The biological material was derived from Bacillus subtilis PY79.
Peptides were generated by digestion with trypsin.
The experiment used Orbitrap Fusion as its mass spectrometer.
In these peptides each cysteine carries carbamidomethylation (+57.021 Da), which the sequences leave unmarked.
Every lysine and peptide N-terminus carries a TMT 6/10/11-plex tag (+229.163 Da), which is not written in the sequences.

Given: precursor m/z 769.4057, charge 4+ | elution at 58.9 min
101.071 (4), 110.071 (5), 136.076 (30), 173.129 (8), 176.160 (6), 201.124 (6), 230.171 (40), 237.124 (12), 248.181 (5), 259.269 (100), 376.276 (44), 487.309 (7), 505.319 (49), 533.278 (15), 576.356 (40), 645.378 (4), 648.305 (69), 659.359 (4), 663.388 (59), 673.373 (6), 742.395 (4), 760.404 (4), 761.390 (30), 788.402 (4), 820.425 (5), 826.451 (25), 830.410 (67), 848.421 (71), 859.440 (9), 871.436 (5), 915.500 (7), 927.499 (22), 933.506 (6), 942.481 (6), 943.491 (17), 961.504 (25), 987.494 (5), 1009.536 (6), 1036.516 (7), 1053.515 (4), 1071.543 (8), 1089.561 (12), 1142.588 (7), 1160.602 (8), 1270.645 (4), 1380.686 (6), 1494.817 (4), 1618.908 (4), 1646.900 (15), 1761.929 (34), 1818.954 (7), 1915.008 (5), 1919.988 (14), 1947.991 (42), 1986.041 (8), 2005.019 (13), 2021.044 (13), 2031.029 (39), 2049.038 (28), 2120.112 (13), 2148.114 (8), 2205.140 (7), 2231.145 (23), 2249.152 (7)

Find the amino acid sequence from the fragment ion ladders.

The precursor, m/z 769.4057 with charge state 4+, has neutral mass 3073.594 Da.

In the y series, reading runs from the C-terminus and begins at water plus a proton (19.018):
y1 376.276: +357.258 = K(+229.16)
y2 505.319: +129.043 = E
y3 576.356: +71.037 = A
y4 663.388: +87.032 = S
y5 826.451: +163.063 = Y
y6 927.499: +101.048 = T
y(n) 1915.008: +987.509 = a gap of unknown composition
y(n) 1986.041: +71.033 = A
Going from the last y ion to the whole peptide (MH+): 1088.56 = a gap of unknown composition

b ions, from the N-terminus, starting at a proton (1.007):
b(n) 533.278: +532.271 = a gap of unknown composition
b(n) 648.305: +115.027 = D
b(n) 761.390: +113.085 = L/I
b(n) 848.421: +87.031 = S
b(n) 961.504: +113.083 = L/I
b(n) 1089.561: +128.057 = Q
b(n) 1160.602: +71.041 = A
b(n) 1646.900: +486.298 = possibly E + K(+229.16) (order not shown)
b(n) 1761.929: +115.029 = D
b(n) 1818.954: +57.025 = G
b(n) 1947.991: +129.037 = E
b(n) 2049.038: +101.047 = T
b(n) 2148.114: +99.076 = V
b(n) 2249.152: +101.038 = T

Putting the steps together: <532.271>DLSLQA<486.298>DGETVTYSAEK. This is not a full sequence. Mass does not tell L from I, so L stands for either.

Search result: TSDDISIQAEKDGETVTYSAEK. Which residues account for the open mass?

The gap of 532.271 is [TMT6plex]-TSD, calculated 532.270.
The gap of 486.298 is EK[TMT6plex], calculated 486.300.
Calculated mass 3073.591 Da; observed 3073.594 Da.

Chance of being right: 99%
Peak annotations: 101.071 -> imm Q, 136.076 -> imm Y, 173.129 -> internal IS-CO, 201.124 -> internal IS, 230.171 -> intact tag, 376.276 -> y1, 487.309 -> y2-H2O, 505.319 -> y2, 533.278 -> b3, 576.356 -> y3, 645.378 -> y4-H2O, 648.305 -> b4, 659.359 -> internal EKDG, 663.388 -> y4, 673.373 -> internal AEKD, 761.390 -> b5, 820.425 -> a6, 826.451 -> y5, 830.410 -> b6-H2O, 848.421 -> b6, 927.499 -> y6, 933.506 -> a7, 943.491 -> b7-H2O, 961.504 -> b7, 1009.536 -> y7-NH3, 1089.561 -> b8, 1142.588 -> b9-H2O, 1160.602 -> b9, 1618.908 -> a11, 1646.900 -> b11, 1761.929 -> b12, 1818.954 -> b13, 1915.008 -> y13, 1919.988 -> a14, 1947.991 -> b14, 1986.041 -> y14, 2021.044 -> a15, 2031.029 -> b15-H2O, 2049.038 -> b15, 2120.112 -> a16, 2148.114 -> b16, 2231.145 -> b17-H2O, 2249.152 -> b17